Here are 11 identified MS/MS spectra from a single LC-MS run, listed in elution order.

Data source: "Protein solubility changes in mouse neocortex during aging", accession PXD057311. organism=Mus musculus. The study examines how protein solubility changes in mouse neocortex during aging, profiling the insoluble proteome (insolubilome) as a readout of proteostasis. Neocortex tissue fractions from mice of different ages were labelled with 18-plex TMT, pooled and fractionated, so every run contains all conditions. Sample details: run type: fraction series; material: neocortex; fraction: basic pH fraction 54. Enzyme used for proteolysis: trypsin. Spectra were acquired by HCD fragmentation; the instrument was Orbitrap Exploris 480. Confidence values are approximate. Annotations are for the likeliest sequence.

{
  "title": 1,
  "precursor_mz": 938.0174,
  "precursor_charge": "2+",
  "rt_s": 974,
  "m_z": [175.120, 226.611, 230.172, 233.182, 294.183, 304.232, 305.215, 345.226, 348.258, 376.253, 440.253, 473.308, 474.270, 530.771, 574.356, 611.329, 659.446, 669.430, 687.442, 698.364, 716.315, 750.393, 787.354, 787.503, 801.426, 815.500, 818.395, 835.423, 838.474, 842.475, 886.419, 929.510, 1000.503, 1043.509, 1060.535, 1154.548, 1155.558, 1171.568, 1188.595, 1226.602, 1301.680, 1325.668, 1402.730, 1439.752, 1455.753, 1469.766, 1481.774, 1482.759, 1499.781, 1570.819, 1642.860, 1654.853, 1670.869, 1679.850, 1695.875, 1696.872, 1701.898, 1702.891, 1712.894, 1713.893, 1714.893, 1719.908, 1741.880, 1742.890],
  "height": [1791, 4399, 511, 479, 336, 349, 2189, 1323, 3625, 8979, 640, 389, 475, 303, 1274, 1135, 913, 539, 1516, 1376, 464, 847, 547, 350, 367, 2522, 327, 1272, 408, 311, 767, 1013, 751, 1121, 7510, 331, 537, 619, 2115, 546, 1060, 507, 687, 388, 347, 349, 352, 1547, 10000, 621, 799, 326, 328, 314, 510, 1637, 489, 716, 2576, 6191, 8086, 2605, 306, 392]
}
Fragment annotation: 175.120 y1 +R; 345.226 y3 +AV; 474.270 y4 +E; 611.329 y5 +H; 698.364 y6 +S; 835.423 y7 +H; 1060.535 y9 +PQ; 530.771 y9++; 1188.595 y10 +Q; 1301.680 y11 +I; 1402.730 y12 +T; 1499.781 y13 +P; 750.393 y13++; 376.253 b1 +(tmtpro)-A; 473.308 b2 +P; 574.356 b3 +T; 687.442 b4 +I; 815.500 b5 +Q; 801.426 b12++; 818.395 y7-NH3; 1043.509 y9-NH3; 1171.568 y10-NH3; 1481.774 y13-H2O; 1482.759 y13-NH3; 669.430 b4-H2O; 348.258 a1; 659.446 a4; 787.503 a5; 929.510 parent-NH3++; 440.253 internal-PTIQ; 716.315 internal-PQHSHE; 305.215 intact tag
Likeliest peptide: (tmtpro)-APTIQPQHSHEAVR (very strong)
Explained intensity: 61%
Species: Mus musculus
Neutral mass: 1874.020 Da
Residues the ladder does not order: P6-Q7

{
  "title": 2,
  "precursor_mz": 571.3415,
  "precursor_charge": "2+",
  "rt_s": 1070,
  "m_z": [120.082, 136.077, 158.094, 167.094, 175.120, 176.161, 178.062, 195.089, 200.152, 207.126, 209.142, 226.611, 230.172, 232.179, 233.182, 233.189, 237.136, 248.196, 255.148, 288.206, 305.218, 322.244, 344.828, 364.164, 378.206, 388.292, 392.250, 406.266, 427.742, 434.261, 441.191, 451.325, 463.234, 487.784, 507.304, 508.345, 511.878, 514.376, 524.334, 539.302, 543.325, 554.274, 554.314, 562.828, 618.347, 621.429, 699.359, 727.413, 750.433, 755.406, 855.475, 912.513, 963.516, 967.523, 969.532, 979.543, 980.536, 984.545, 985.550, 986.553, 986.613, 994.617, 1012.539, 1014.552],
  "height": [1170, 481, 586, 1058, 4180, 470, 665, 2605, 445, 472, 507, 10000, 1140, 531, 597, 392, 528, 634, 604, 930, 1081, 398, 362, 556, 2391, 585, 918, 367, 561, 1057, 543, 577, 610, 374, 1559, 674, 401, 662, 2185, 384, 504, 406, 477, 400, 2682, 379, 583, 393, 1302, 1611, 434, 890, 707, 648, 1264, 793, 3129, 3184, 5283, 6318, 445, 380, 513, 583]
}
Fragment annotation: 175.120 y1 +R; 288.206 y2 +L; 524.334 y4 +HV; 750.433 y6 +PE; 392.250 b1 +(tmtpro)-S; 618.347 b3 +PE; 755.406 b4 +H; 378.206 b4++; 427.742 b5++ +V; 158.094 y1-NH3; 507.304 y4-NH3; 727.413 a4; 562.828 parent-NH3++; 364.164 internal-PEH; 463.234 internal-PEHV; 305.218 intact tag
Likeliest peptide: (tmtpro)-SPEHVLR (strong)
Explained intensity: 28%
Species: Mus musculus
Neutral mass: 1140.668 Da
Residues the ladder does not order: P2-E3

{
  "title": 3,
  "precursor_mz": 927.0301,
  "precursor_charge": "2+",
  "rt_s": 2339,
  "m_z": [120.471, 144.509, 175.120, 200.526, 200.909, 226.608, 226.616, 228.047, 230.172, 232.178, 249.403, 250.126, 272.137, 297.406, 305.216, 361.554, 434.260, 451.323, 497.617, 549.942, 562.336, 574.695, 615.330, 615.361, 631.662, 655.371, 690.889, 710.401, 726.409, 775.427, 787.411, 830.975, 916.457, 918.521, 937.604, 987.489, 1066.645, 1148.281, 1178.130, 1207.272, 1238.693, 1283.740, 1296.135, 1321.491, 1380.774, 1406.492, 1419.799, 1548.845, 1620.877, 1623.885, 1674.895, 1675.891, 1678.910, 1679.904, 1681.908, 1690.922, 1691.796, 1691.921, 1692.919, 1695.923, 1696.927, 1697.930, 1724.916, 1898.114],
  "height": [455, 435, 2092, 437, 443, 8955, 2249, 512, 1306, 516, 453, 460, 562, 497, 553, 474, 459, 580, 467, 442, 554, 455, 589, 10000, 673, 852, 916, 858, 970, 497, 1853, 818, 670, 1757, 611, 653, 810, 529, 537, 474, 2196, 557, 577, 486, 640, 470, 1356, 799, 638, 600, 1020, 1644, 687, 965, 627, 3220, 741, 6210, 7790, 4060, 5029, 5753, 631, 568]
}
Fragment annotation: 175.120 y1 +R; 615.361 y6; 787.411 y8 +GD; 916.457 y9 +E; 987.489 y10 +A; 1419.799 y11 +K(tmtpro); 710.401 y11++; 434.260 b1 +(tmtpro)-E; 937.604 b3 +K(tmtpro)A; 1066.645 b4 +E; 1238.693 b6 +GD; 655.371 b7++ +A; 1380.774 b8 +A; 690.889 b8++; 726.409 b9++ +A; 272.137 y2-NH3; 830.975 b11-H2O++; 918.521 parent-NH3++; 305.216 intact tag
Likeliest peptide: (tmtpro)-EK(tmtpro)AEGDAAALNR (very strong)
Explained intensity: 30%
Species: Mus musculus
Neutral mass: 1852.046 Da
Residues the ladder does not order: G5-D6, L10-N11

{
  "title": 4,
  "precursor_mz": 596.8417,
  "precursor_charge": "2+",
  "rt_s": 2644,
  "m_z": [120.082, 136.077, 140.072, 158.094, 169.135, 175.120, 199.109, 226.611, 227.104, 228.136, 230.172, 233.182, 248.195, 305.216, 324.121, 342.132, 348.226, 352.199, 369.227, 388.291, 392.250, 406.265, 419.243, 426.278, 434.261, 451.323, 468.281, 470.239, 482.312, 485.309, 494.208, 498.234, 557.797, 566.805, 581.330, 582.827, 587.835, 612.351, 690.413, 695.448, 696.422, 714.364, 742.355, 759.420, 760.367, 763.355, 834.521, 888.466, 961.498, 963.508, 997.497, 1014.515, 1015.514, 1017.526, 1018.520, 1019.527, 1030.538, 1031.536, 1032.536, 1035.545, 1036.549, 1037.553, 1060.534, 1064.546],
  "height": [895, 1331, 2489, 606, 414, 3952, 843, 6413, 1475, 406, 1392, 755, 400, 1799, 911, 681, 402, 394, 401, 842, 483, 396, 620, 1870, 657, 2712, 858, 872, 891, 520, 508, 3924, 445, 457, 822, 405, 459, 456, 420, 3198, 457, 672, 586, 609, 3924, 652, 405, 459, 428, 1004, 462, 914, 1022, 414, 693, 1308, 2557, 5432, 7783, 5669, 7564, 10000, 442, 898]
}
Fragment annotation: 451.323 y1 +K(tmtpro); 695.448 y3 +PF; 426.278 y4++ +R; 140.072 b1 +(ac)-P; 227.104 b2 +S; 342.132 b3 +D; 498.234 b4 +R; 742.355 b6 +PF; 834.521 y4-NH3; 324.121 b3-H2O; 199.109 a2; 470.239 a4; 714.364 a6; 587.835 parent-H2O++; 120.082 F immonium; 305.216 intact tag
Likeliest peptide: (ac)-PSDRPFK(tmtpro) (very strong)
Explained intensity: 23%
Species: Mus musculus
Neutral mass: 1191.669 Da
Residues the ladder does not order: P5-F6

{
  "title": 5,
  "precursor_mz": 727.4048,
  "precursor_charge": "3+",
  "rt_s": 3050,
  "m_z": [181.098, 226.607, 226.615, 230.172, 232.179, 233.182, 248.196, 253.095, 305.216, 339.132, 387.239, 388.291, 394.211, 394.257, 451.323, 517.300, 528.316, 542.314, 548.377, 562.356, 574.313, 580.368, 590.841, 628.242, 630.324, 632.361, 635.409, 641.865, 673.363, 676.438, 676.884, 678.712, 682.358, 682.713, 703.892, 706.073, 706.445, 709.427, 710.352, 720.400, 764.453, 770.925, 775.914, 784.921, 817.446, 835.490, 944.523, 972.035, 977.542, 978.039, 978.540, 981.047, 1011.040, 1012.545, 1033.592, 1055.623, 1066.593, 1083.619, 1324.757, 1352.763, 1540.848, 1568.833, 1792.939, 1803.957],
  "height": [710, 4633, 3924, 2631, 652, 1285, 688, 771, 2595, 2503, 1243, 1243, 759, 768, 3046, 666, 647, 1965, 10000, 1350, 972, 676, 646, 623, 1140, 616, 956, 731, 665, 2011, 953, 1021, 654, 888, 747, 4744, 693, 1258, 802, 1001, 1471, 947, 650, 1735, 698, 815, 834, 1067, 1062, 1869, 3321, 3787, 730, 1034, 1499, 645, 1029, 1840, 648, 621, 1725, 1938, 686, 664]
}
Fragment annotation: 451.323 y1 +K(tmtpro); 548.377 y2 +P; 764.453 y4 +SE; 835.490 y5 +A; 1033.592 y7 +PT; 517.300 y7++; 574.313 b7++; 673.363 b9++ +PT; 1083.619 b7-CH4SO; 1352.763 b10-CH4SO; 1568.833 b12-CH4SO; 706.073 parent-CH4SO+++; 305.216 intact tag
Likeliest peptide: (tmtpro)-M(ox)LREPAEPTASEPK(tmtpro) (strong)
Explained intensity: 32%
Species: Mus musculus
Neutral mass: 2179.193 Da
Residues the ladder does not order: M1-E7, P8-T9, S11-E12

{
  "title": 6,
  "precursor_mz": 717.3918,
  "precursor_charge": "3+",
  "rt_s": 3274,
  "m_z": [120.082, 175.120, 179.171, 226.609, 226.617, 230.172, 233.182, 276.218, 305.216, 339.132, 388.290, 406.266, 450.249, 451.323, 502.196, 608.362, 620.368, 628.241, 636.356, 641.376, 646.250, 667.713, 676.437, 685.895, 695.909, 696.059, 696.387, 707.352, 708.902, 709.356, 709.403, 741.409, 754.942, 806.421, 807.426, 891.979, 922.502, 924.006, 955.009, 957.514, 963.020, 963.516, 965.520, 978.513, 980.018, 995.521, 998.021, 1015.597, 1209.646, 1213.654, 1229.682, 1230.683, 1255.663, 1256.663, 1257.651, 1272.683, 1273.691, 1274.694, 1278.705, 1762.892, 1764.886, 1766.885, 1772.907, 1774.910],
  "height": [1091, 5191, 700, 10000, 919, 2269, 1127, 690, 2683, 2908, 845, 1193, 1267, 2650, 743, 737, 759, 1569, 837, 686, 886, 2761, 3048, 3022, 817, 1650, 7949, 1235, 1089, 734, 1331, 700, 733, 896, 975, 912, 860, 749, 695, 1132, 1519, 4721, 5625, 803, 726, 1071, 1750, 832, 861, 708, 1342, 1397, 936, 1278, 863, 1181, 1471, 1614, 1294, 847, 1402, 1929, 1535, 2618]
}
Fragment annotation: 175.120 y1 +R; 450.249 y3 +FQ; 707.352 y5 +QE; 806.421 y6 +V; 406.266 b1 +(tmtpro)-T; 636.356 b3 +TE; 980.018 b11-NH3++; 608.362 a3; 696.059 parent-CH4SO+++; 120.082 F immonium; 305.216 intact tag
Likeliest peptide: (tmtpro)-TTEM(ox)EK(tmtpro)VQEFQR (strong)
Explained intensity: 16%
Species: Mus musculus
Neutral mass: 2149.154 Da
Residues the ladder does not order: T2-E3, M4-K6, Q8-E9, F10-Q11

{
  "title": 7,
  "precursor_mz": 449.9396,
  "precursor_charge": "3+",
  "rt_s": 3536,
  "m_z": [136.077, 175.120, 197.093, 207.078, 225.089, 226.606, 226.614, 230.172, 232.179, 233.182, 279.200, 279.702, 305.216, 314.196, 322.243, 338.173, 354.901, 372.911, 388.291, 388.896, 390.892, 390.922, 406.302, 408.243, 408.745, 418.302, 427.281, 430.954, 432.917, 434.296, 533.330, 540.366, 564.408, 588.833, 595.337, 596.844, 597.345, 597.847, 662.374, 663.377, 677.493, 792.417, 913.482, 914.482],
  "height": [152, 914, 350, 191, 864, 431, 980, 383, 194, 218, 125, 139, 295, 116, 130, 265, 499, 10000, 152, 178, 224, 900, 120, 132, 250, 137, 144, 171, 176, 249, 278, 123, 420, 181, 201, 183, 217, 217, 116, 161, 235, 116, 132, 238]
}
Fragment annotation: 175.120 y1 +R; 279.200 y4++ +LIR; 408.243 y6++ +EE; 418.302 b1 +(tmtpro)-L; 533.330 b2 +D; 662.374 b3 +E; 314.196 y2-NH3; 427.281 y3-NH3; 540.366 y4-NH3; 913.482 y7-NH3; 305.216 intact tag
Likeliest peptide: (tmtpro)-LDEELIRR (strong)
Explained intensity: 11%
Species: Mus musculus
Neutral mass: 1346.797 Da
Residues the ladder does not order: L5-R7

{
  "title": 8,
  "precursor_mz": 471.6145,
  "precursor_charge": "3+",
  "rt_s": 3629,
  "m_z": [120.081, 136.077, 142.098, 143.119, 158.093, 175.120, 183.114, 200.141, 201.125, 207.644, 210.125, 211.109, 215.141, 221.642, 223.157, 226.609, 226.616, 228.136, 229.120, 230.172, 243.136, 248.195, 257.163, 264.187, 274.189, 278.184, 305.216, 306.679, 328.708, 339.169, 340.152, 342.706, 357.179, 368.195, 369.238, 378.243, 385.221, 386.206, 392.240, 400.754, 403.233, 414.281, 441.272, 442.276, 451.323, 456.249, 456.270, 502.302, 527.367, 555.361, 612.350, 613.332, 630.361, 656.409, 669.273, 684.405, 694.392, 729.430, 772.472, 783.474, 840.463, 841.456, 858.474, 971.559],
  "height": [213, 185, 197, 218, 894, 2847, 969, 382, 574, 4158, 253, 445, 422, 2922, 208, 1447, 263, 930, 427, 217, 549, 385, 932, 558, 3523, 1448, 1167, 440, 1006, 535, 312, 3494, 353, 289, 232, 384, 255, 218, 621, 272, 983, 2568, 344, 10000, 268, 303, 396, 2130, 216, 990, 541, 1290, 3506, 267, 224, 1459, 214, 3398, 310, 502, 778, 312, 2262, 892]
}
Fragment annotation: 175.120 y1 +R; 274.189 y2 +V; 403.233 y3 +E; 502.302 y4 +V; 630.361 y5 +Q; 729.430 y6 +V; 858.474 y7 +E; 971.559 y8 +L; 442.276 b1 +(tmtpro)-H; 221.642 b1++; 555.361 b2 +L; 278.184 b2++; 684.405 b3 +E; 342.706 b3++; 783.474 b4 +V; 392.240 b4++; 456.270 b5++ +Q; 158.093 y1-NH3; 257.163 y2-NH3; 385.221 y3-H2O; 386.206 y3-NH3; 612.350 y5-H2O; 613.332 y5-NH3; 306.679 y5-H2O++; 840.463 y7-H2O; 414.281 a1; 527.367 a2; 656.409 a3; 200.141 internal-VQ-CO; 201.125 internal-EV-CO; 211.109 internal-EV-H2O; 215.141 internal-LE-CO; 228.136 internal-VQ; 229.120 internal-EV; 243.136 internal-LE; 339.169 internal-EVQ-H2O; 357.179 internal-EVQ; 456.249 internal-EVQV; 305.216 intact tag
Likeliest peptide: (tmtpro)-HLEVQVEVR (very strong)
Explained intensity: 81%
Species: Mus musculus
Neutral mass: 1411.822 Da
Residues the ladder does not order: none

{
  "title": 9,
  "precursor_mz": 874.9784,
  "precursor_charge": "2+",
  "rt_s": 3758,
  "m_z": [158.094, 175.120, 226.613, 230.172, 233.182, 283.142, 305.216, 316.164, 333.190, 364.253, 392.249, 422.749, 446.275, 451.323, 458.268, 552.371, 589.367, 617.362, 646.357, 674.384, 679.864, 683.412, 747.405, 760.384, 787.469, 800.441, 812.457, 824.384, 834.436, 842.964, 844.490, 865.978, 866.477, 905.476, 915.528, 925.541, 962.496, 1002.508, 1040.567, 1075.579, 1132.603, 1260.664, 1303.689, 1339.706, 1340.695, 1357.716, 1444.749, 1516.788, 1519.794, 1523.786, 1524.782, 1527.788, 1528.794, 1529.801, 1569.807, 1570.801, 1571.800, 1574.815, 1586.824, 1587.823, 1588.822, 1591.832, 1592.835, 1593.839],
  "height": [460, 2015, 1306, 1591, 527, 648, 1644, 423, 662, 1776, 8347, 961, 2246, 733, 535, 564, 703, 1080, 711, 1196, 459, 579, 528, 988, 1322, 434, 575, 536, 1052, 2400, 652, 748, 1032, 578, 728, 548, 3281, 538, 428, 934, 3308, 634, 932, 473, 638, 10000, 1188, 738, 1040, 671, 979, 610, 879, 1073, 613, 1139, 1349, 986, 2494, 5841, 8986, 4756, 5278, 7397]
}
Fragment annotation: 175.120 y1 +R; 333.190 y3 +SA; 446.275 y4 +I; 646.357 y6 +AE; 747.405 y7 +T; 834.436 y8 +S; 905.476 y9 +A; 962.496 y10 +G; 1075.579 y11 +L; 1132.603 y12 +G; 1260.664 y13 +Q; 1357.716 y14 +P; 392.249 b1 +(tmtpro)-S; 617.362 b3 +PQ; 674.384 b4 +G; 787.469 b5 +L; 844.490 b6 +G; 915.528 b7 +A; 1303.689 b11; 158.094 y1-NH3; 316.164 y3-NH3; 1339.706 y14-H2O; 1340.695 y14-NH3; 364.253 a1; 589.367 a3; 865.978 parent-H2O++; 866.477 parent-NH3++; 283.142 internal-PQG; 305.216 intact tag
Likeliest peptide: (tmtpro)-SPQGLGASTAEISAR (strong)
Explained intensity: 45%
Species: Mus musculus
Neutral mass: 1747.942 Da
Residues the ladder does not order: A10-E11, S13-A14
Likely also present: (tmtpro)-M(ox)QEDIEMTK(tmtpro) (2+, m/z 874.96): 451.323 y1; 552.371 y2; 683.412 y3; 812.457 y4; 824.384 b4; 925.541 y5; 1040.567 y6

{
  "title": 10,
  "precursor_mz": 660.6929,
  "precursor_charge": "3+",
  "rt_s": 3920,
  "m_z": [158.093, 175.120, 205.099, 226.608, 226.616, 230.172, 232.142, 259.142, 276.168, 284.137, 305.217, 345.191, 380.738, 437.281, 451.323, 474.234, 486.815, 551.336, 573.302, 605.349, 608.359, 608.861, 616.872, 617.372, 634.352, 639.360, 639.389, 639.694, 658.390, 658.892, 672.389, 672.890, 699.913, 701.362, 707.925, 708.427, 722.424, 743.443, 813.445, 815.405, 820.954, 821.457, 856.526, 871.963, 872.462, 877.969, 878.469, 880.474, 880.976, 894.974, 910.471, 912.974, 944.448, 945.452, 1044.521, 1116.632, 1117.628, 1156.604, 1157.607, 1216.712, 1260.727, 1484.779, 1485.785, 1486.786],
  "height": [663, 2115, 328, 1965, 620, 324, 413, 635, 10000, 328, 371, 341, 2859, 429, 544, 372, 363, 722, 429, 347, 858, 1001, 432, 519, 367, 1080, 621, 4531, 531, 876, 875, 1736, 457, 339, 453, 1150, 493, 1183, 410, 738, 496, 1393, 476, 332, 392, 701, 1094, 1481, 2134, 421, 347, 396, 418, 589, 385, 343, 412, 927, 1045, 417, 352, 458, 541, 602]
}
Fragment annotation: 175.120 y1 +R; 276.168 y2 +T; 380.738 b4++; 437.281 b5++ +I; 486.815 b6++ +V; 551.336 b7++ +E; 608.359 b8++ +N; 672.389 b9++ +Q; 158.093 y1-NH3; 259.142 y2-NH3; 474.234 y4-CH4SO; 573.302 y5-CH4SO; 701.362 y6-CH4SO; 815.405 y7-CH4SO; 944.448 y8-CH4SO; 1156.604 y10-CH4SO; 743.443 b4-NH3; 856.526 b5-NH3; 894.974 b13-NH3++; 639.360 parent-CH4SO+++; 305.217 intact tag; 608.861 b8++ M+1; 1157.607 y10-CH4SO M+1
Likeliest peptide: (tmtpro)-IRADIVENQVM(ox)DTR (very strong)
Explained intensity: 48%
Species: Mus musculus
Neutral mass: 1979.057 Da
Residues the ladder does not order: I1-D4, V10-D12

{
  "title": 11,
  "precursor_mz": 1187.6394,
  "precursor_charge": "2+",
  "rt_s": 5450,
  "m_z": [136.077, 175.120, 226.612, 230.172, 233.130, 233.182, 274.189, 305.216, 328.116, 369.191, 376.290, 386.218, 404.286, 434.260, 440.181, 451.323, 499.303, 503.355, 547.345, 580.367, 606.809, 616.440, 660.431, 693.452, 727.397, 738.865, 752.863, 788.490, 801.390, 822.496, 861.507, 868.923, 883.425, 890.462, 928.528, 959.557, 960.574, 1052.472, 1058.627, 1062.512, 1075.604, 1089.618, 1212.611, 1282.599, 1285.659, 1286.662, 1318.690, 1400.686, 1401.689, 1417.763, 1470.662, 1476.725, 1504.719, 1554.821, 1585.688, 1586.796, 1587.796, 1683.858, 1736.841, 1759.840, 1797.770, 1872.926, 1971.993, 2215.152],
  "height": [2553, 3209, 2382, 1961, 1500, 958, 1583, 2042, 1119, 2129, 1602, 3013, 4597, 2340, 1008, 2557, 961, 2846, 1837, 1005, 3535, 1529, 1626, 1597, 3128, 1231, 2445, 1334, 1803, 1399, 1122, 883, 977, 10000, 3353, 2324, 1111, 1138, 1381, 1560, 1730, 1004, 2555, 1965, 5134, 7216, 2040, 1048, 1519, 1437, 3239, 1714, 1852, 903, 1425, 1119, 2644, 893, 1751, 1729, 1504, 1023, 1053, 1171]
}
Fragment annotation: 175.120 y1 +R; 274.189 y2 +V; 928.528 y9; 1285.659 y14; 1400.686 y15 +D; 1586.796 y17 +SV; 404.286 b1 +(tmtpro)-V; 503.355 b2 +V; 616.440 b3 +L; 788.490 b5 +GD; 1089.618 b8 +SVD; 376.290 a1; 305.216 intact tag; 1286.662 y14 M+1; 1401.689 y15 M+1
Likeliest peptide: (tmtpro)-VVLGDSVDGGGADQLGGVAEVR (strong)
Explained intensity: 30%
Species: Mus musculus
Neutral mass: 2373.264 Da
Residues the ladder does not order: G4-D5, S6-V7, G9-D13, Q14-E20